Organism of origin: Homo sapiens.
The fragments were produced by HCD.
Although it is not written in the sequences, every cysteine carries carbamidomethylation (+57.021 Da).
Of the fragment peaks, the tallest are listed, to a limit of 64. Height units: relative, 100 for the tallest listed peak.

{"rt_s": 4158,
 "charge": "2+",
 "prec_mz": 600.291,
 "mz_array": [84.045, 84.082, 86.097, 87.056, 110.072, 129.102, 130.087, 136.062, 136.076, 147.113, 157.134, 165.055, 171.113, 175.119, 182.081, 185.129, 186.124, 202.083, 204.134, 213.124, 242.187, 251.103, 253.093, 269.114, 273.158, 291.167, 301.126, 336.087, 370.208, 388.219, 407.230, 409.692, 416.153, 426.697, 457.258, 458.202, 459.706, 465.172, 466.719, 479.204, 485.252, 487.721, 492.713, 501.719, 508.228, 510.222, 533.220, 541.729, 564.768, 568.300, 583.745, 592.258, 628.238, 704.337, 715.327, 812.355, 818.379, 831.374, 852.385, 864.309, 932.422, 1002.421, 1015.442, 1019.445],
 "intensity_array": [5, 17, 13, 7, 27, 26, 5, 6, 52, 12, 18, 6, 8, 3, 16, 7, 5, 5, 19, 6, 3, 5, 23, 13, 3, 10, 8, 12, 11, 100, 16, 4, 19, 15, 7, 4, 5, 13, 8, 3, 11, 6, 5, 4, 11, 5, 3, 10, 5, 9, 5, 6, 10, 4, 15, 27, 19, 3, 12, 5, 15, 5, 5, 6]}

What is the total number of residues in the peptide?
A total of 11 residues.

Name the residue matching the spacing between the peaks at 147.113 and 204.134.
Gap: 57.021 | Match: glycine (G) | Residue mass: 57.021

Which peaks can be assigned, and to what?
  147.113 y1+ +K
  204.134 y2+ +G
  291.167 y3+ +S
  388.219 y4+ +P
  715.327 y7+ +DPD
  852.385 y8+ +H
  426.697 y8++
  1015.442 y9+ +Y
  508.228 y9++
  564.768 y10++ +L
  185.129 b2+ +AL
  485.252 b4+ +YH
  812.355 b7+ +DPD
  129.102 y1-H2O+
  130.087 y1-NH3+
  186.124 y2-H2O+
  273.158 y3-H2O+
  370.208 y4-H2O+
  157.134 a2+
  457.258 a4+
  253.093 int. HD
  465.172 int. HDPD
  84.082 imm(K-NH3)
  86.097 imm(L/I)
  110.072 imm(H)
  136.076 imm(Y)

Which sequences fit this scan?
- ALYHDPDPSGK (99%)